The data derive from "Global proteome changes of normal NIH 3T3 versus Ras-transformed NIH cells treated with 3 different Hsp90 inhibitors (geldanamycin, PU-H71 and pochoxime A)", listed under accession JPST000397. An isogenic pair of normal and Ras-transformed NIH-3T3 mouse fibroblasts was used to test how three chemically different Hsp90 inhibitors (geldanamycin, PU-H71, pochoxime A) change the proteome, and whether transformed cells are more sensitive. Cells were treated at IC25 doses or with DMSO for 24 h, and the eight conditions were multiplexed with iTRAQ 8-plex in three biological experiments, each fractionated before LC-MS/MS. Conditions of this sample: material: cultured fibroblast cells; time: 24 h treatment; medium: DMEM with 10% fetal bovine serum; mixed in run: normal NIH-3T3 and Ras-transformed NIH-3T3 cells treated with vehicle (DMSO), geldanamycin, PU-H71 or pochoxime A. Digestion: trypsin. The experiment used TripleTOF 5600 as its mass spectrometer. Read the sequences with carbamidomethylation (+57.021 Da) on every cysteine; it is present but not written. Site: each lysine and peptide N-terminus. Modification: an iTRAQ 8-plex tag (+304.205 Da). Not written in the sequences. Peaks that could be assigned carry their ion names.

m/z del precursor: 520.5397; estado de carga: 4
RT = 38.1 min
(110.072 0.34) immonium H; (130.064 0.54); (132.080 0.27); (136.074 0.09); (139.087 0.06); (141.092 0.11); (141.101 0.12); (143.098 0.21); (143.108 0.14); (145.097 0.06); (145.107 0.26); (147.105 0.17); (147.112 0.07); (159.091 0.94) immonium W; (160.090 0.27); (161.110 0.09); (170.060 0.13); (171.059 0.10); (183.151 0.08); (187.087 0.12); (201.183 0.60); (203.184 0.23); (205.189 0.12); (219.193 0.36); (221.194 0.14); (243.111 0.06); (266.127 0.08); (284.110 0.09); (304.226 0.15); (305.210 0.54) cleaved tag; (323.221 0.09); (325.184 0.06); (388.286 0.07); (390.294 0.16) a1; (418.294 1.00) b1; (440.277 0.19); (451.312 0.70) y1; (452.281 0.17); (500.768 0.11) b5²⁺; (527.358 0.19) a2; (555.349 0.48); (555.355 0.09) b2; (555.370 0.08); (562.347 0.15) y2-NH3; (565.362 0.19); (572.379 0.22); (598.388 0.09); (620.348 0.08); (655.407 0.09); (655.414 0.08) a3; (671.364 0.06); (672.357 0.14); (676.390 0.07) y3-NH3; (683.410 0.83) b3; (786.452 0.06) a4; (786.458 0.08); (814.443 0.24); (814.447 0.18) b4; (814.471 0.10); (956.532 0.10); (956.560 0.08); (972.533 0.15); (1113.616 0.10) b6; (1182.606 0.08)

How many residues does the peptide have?
Residues: 11.

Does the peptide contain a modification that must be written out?
Negative.

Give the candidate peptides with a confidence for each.
* LHQMWLSWNQK: confident